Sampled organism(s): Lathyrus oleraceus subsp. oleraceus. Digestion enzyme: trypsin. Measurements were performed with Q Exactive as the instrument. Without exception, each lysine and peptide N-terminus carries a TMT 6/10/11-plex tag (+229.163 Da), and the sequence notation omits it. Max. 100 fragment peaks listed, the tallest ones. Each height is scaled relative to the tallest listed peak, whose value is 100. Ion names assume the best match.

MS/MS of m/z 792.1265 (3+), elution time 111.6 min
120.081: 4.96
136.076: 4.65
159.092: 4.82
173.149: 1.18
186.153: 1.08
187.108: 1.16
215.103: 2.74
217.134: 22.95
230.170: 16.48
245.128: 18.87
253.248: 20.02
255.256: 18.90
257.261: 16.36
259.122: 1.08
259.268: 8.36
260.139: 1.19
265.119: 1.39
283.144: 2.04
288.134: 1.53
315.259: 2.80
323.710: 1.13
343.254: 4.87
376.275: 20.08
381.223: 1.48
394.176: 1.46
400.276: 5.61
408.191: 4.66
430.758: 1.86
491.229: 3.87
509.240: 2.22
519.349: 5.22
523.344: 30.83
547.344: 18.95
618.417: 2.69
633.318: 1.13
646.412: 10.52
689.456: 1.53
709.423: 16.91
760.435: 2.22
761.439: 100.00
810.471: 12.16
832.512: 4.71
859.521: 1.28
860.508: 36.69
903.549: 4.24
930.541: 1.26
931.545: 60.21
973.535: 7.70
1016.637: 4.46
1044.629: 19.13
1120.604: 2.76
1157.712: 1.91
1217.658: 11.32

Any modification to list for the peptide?
No, nothing to report.

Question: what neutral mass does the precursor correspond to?
Multiplying (m/z − 1.00728) by 3 gives a neutral mass of 2373.358 Da.

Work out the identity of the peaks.
376.275 = y1 +K, 523.344 = y2 +F, 709.423 = y3 +W, 810.471 = y4 +T, 973.535 = y5 +Y, 1120.604 = y6 +F, 1217.658 = y7 +P, 343.254 = b1 +L, 400.276 = b2 +G, 547.344 = b3 +F, 646.412 = b4 +V, 761.439 = b5 +D, 860.508 = b6 +V, 931.545 = b7 +A, 1044.629 = b8 +L, 1157.712 = b9 +I, 315.259 = a1, 519.349 = a3, 618.417 = a4, 832.512 = a6, 903.549 = a7, 1016.637 = a8, 187.108 = int. VD-CO, 215.103 = int. VD, 217.134 = int. PF-CO, 245.128 = int. PF, 260.139 = int. TW-CO, 265.119 = int. YT, 288.134 = int. TW, 408.191 = int. PFY, 509.240 = int. PFYT, 120.081 = Imm-F, 136.076 = Imm-Y, 159.092 = Imm-W, 230.170 = cleaved tag

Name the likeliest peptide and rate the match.
* LGFVDVALIPFYTWFK	0.99